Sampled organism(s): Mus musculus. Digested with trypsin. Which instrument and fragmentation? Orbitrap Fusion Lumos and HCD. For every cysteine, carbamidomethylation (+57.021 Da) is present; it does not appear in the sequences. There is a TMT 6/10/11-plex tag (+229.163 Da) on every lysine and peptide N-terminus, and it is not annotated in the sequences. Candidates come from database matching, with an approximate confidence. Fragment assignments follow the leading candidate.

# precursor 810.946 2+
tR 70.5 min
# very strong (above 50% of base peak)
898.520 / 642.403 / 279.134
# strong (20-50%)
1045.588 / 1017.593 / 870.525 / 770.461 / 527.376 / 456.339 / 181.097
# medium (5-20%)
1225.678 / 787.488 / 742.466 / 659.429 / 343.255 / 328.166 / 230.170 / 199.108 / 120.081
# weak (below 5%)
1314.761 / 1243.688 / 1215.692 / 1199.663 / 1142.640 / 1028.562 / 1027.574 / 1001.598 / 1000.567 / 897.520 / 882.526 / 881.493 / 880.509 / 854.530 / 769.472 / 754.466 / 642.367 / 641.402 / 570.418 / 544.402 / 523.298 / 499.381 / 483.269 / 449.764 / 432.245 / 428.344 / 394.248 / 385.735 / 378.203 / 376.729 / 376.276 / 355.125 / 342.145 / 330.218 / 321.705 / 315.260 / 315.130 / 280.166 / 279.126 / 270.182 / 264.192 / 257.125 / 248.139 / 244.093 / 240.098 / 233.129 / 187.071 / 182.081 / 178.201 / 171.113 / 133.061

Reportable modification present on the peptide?
The answer is no.

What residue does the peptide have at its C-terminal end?
The residue is tyrosine (Y).

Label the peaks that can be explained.
- b6, 898.520
- b4, 642.403
- y2, 279.134
- b5, 770.461
- b7, 1045.588
- b3, 527.376
- b2, 456.339
- a6, 870.525
- internal-PT-H2O, 181.097
- a7, 1017.593
- Imm-F, 120.081
- b1, 343.255
- b9-H2O, 1225.678
- a5, 742.466
- whole tag, 230.170
- internal-PT, 199.108
- b9, 1243.688
- internal-DQ, 244.093
- internal-PT-CO, 171.113
- a1, 315.260
- b7-NH3, 1028.562
- b6-NH3, 881.493
- a9, 1215.692
- b6-H2O, 880.509
- a2, 428.344
- b8, 1142.640
- internal-AD, 187.071
- a3, 499.381
- internal-QQ, 257.125
- b7-H2O, 1027.574
- y3, 378.203
- y1, 182.081
- internal-ADQ, 315.130

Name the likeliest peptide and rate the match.
LLADQQFPTVPY (confidence 0.99)

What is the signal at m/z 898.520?
m/z 898.520 corresponds to b6, i.e. the first 6 residues (LLADQQ), charge 1+.